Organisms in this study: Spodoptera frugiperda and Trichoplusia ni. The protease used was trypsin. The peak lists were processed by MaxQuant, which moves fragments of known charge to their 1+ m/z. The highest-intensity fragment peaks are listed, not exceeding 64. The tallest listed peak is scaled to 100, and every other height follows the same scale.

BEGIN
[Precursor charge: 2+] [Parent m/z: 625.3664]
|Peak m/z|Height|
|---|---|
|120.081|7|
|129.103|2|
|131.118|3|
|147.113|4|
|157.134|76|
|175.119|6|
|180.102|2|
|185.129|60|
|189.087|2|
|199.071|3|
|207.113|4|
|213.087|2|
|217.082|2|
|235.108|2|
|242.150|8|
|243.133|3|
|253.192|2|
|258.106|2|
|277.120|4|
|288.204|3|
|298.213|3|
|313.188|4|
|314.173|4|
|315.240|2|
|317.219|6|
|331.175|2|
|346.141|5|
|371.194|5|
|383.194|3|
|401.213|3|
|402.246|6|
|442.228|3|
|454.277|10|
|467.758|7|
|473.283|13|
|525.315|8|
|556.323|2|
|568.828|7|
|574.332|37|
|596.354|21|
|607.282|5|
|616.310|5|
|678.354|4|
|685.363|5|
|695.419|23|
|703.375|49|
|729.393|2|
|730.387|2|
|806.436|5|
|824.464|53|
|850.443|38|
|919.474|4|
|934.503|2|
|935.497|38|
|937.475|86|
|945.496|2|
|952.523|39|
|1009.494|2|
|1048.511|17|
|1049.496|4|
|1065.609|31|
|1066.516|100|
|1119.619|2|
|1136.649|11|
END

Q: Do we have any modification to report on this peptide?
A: No, nothing to report.

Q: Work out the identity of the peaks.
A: 147.113: y1+ | 317.219: y3+ | 454.277: y4+ | 525.315: y5+ | 596.354: y6+ | 695.419: y7+ | 824.464: y8+ | 952.523: y9+ | 1065.609: y10+ | 1136.649: y11+ | 568.828: y11++ | 185.129: b2+ | 298.213: b3+ | 129.103: y1-H2O+ | 935.497: y9-NH3+ | 467.758: y9-H2O++ | 1119.619: y11-NH3+ | 157.134: a2+ | 242.150: internal LQ | 313.188: internal ALQ | 371.194: internal LQE | 442.228: internal ALQE

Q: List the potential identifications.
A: IALQEVAAHGLK, 99%